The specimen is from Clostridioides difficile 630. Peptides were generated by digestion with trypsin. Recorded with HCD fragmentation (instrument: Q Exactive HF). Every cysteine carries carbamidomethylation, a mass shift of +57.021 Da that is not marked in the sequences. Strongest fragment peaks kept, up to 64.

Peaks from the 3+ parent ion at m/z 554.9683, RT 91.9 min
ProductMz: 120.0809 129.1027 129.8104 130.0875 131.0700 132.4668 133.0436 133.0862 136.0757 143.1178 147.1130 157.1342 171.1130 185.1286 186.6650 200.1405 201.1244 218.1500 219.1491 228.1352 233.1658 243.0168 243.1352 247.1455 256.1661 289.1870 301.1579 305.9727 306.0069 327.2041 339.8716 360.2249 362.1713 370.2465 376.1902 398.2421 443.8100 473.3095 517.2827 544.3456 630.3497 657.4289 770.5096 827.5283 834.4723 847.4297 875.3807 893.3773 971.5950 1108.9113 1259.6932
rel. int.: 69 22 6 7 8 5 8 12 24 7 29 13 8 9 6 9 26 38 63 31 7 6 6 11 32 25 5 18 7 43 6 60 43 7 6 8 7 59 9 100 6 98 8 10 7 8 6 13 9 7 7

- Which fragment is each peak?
  147.11 y1 +K
218.15 y2 +A
289.19 y3 +A
360.22 y4 +A
473.31 y5 +I
544.35 y6 +A
657.43 y7 +L
770.51 y8 +I
827.53 y9 +G
971.60 y11 +GS
247.15 b2 +VF
362.17 b3 +D
893.38 b9
129.10 y1-H2O
130.09 y1-NH3
200.14 y2-H2O
201.12 y2-NH3
875.38 b9-H2O
219.15 a2
143.12 internal-IG-CO
157.13 internal-LA-CO
171.11 internal-IG
185.13 internal-LA
256.17 internal-AIA
327.20 internal-AIAA
120.08 imm(F)
133.04 imm(C(cam))

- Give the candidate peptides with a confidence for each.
    VFDIGCGSGILAIAAAK [0.99]

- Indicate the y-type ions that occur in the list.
  y1, y2, y3, y4, y5, y6, y7, y8, y9 and y11.

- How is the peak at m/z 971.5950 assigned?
  m/z 971.5950 is assigned as y11, that is, the last 11 residues (GSGILAIAAAK), charge 1+.

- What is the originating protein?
  Ribosomal protein L11 methyltransferase (prmA, Q182D8), residues 181 to 197.

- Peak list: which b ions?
  b2, b3 and b9.